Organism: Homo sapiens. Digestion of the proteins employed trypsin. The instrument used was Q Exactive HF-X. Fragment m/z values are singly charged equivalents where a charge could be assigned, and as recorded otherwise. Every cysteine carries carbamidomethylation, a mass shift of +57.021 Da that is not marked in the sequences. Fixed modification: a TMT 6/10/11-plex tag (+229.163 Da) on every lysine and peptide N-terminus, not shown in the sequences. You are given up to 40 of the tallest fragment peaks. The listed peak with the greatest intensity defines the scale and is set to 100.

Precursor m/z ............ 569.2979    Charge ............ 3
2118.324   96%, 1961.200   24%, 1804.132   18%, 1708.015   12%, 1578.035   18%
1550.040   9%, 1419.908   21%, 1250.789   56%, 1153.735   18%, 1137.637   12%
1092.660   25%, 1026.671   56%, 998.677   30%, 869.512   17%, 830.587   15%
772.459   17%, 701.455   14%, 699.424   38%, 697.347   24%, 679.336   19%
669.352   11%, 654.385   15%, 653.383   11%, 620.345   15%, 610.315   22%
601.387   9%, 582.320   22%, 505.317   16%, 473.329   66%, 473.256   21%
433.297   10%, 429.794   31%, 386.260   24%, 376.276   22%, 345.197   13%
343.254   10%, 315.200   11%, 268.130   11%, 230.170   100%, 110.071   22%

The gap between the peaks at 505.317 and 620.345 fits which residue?
Gap 115.028: aspartate (D), residue mass 115.027.

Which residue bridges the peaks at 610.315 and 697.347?
Difference 87.032, in line with serine (S) (residue mass 87.032).

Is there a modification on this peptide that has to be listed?
No, there is none to report.

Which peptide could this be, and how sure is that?
DQHSFELDEK
Reliability: near certain, 99%

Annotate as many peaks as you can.
230.170 -> cleaved tag, 697.347 -> b4, 582.320 -> a3, 376.276 -> y1, 610.315 -> b3, 110.071 -> immonium H, 473.256 -> b2, 679.336 -> b4-H2O, 505.317 -> y2, 620.345 -> y3, 345.197 -> b1, 669.352 -> a4

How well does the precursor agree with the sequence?
The deviation from the calculated m/z of 569.2981 is -0.3 ppm.

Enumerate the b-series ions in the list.
b1, b2, b3 and b4.